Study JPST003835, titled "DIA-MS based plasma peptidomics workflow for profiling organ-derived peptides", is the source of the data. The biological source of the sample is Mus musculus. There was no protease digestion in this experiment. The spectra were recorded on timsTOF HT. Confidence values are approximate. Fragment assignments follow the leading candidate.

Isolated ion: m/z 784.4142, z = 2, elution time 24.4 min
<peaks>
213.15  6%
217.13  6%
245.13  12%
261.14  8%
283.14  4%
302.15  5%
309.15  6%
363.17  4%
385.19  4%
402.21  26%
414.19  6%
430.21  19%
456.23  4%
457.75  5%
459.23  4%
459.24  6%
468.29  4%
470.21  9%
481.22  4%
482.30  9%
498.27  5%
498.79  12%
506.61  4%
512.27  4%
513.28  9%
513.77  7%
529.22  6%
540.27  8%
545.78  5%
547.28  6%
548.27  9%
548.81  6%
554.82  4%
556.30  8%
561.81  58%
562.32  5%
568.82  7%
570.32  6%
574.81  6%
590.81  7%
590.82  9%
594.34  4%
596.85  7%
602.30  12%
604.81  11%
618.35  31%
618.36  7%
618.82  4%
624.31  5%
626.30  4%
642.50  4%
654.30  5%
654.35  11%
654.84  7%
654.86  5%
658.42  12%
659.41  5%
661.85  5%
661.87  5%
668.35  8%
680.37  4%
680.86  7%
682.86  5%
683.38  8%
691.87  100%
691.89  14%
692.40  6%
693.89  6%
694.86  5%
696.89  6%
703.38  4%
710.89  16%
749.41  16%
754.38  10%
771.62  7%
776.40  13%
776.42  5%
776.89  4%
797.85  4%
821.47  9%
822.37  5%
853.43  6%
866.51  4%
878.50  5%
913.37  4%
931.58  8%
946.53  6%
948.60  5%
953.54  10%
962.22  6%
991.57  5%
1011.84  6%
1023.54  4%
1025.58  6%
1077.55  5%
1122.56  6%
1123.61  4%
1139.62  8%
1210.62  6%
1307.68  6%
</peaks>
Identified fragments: 261.14 [y2 +LE], 658.42 [y6], 866.51 [y8 +HA], 953.54 [y9 +S], 691.87 [y14^2+], 283.14 [b3 +ANP], 430.21 [b4 +F], 548.27 [b12^2+], 604.81 [b13^2+ +I], 1307.68 [b14 +V], 654.35 [b14^2+], 710.89 [b15^2+ +L], 682.86 [y14-H2O^2+], 470.21 [b5-NH3], 402.21 [a4], 302.15 [internal PFG]
Candidate: ANPFGGASHAKGIVLE (99%)
PTMs: none
Calculated mass: 1566.8154 Da
Error: -1.0 ppm
Precursor neutral mass: 1566.814 Da